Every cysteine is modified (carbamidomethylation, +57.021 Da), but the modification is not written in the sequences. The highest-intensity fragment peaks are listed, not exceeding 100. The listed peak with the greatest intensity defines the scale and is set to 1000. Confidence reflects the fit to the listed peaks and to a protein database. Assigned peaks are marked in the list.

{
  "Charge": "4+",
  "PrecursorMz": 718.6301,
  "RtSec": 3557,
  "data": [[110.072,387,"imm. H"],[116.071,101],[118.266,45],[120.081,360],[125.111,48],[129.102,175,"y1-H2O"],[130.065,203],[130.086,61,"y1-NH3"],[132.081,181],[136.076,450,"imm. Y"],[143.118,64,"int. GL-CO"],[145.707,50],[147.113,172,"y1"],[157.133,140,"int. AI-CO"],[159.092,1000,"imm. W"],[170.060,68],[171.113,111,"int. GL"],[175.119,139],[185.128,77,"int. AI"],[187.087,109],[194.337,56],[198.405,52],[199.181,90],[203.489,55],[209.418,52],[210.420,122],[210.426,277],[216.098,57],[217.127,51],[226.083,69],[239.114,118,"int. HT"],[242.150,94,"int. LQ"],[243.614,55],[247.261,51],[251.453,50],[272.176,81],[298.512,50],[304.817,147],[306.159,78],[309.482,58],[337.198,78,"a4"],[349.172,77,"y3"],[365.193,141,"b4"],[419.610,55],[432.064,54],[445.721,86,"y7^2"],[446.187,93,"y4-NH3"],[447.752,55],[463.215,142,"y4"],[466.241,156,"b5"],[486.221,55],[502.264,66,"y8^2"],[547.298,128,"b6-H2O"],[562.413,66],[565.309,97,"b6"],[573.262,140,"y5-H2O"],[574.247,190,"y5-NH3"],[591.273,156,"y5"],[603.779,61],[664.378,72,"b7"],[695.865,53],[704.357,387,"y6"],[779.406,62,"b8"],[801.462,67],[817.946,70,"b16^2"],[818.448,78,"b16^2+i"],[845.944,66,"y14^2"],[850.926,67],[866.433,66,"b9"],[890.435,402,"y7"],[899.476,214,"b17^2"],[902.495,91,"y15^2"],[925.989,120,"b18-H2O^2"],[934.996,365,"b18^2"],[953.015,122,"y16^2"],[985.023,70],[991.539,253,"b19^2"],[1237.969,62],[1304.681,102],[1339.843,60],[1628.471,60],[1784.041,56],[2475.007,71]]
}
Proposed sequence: GGLHTVVDSTTLSRPLYAIWLQNSDK
ID confidence: 99%
Alternative assignments: none
Mods: none
Calculated monoisotopic mass: 2870.4927 Da
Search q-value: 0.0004
Source protein: HTH-type transcriptional regulator HdfR (hdfR, Q8XAW1)
Position in protein: 237-262

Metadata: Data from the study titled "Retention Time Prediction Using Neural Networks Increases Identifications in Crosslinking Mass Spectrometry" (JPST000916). Sampled organism(s): Escherichia coli. Sample details: strain: K-12 BW25113; material: cell lysate (soluble high molecular weight proteome); treatment: crosslinked with disuccinimidyl suberate; extract: SEC fractions pooled, SCX and hSAX fractionation; fraction: SCX 18, hSAX 10. Digestion protease: trypsin. MS/MS acquired on Q Exactive.